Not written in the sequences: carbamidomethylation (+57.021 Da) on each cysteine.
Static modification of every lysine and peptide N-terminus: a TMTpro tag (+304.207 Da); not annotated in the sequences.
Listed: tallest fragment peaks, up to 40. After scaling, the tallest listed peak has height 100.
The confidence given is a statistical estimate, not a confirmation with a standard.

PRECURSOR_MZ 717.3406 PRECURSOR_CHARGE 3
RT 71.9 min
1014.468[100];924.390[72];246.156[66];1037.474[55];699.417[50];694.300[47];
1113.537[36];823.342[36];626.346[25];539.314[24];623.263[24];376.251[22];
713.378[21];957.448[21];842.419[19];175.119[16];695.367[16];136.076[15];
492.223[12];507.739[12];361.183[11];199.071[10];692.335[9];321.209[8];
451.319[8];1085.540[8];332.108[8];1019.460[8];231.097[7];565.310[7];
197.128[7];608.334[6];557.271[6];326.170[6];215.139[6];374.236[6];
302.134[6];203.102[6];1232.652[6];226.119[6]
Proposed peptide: AYSSEDGVLTEAMMDAR (prob. 99%)
Mods: only the fixed ones
Mass error: +0.4 ppm
Share of listed intensity explained: 84%
Bond coverage: 16 of 16
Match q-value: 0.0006
Protein match: ATPase family AAA domain-containing protein 3A (Atad3a, Q925I1)
Residues: 540-556
Peptide ends: one end was not made by the enzyme
Residues whose order the peaks leave open: none
Annotation:
175.119 → y1
246.156 → y2
361.183 → y3
492.223 → y4
623.263 → y5
694.300 → y6
823.342 → y7
924.390 → y8
1037.474 → y9
376.251 → b1
539.314 → b2
626.346 → b3
713.378 → b4
842.419 → b5
957.448 → b6
1014.468 → b7
1113.537 → b8
1019.460 → y9-H2O
608.334 → b3-H2O
695.367 → b4-H2O
1085.540 → a8
197.128 → LT-H2O internal
203.102 → TE-CO internal
215.139 → LT internal
231.097 → TE internal
302.134 → TEA internal
332.108 → SED internal
136.076 → Y immonium

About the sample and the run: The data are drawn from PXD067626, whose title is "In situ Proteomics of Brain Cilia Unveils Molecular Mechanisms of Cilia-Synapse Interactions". The sample was sourced from Mus musculus. The sample: extract: streptavidin-enriched biotinylated proteins; fraction: fraction 2. Protease used: trypsin. The data were collected using HCD fragmentation.